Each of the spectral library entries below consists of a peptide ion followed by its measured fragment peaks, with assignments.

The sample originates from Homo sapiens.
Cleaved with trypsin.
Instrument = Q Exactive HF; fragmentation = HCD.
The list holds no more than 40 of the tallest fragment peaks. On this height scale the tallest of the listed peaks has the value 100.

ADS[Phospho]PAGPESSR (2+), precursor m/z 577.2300
129.103/7%
136.062/2%
147.113/3%
149.045/4%
167.056/6%
167.082/3%
175.119/2% (y1)
187.071/2% (b2)
213.860/2%
221.085/14%
225.044/2%
238.119/18%
239.095/27%
268.979/2%
281.052/5%
285.010/19%
299.062/21%
302.709/3%
344.977/3%
349.184/3% (y3)
353.146/2% (b4-H3PO4)
354.070/2% (b3)
355.071/100%
355.084/2%
373.081/6%
400.700/7% (y8++)
400.985/2%
415.037/9%
418.996/8%
435.194/2%
435.210/34% (y9-H3PO4++)
489.056/3%
492.723/5% (y10-H3PO4++)
519.236/3%
528.286/2%
575.279/8% (y5)
632.301/29% (y6)
697.405/2%
703.339/5% (y7)
800.390/8% (y8)
Confidence in the match: 0.99